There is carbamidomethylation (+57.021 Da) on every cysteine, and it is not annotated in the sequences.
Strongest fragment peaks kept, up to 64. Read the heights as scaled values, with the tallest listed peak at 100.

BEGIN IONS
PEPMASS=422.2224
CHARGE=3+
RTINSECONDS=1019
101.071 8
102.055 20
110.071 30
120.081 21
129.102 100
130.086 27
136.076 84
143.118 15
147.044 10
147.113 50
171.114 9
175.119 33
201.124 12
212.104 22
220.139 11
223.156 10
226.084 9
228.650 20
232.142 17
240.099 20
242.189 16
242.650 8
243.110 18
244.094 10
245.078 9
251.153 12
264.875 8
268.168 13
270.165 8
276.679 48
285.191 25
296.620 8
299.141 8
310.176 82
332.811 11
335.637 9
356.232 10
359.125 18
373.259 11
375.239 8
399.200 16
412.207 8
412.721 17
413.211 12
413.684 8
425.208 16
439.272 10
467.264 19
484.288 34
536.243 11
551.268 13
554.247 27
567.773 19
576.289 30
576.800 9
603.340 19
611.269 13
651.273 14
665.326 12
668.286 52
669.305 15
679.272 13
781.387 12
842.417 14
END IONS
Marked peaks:
Imm-Q: 101.071
Imm-E: 102.055
y1-H2O: 129.102
y1-NH3: 130.086
Imm-Y: 136.076
y1: 147.113
int NE-H2O: 226.084
b2: 242.189
b4++: 242.650
int NQ: 243.110
int NE: 244.094
int ED: 245.078
y2: 310.176
b3: 356.232
y3: 425.208
b4-NH3: 467.264
b4: 484.288
y4-H2O: 536.243
b9-NH3++: 551.268
y4: 554.247
y9-NH3++: 567.773
y9++: 576.289
y5-NH3: 651.273
y5: 668.286
y6: 781.387
Candidates:
* LKNQLNEDYK	high, 99%
Theoretical neutral mass: 1263.6459 Da
Bonds covered: 9 of 9
Taxon: Homo sapiens
Measured neutral mass: 1263.645 Da
Residues the ladder does not order: none

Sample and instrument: Species of origin: Homo sapiens. Enzyme used for proteolysis: trypsin. Which fragmentation method? HCD.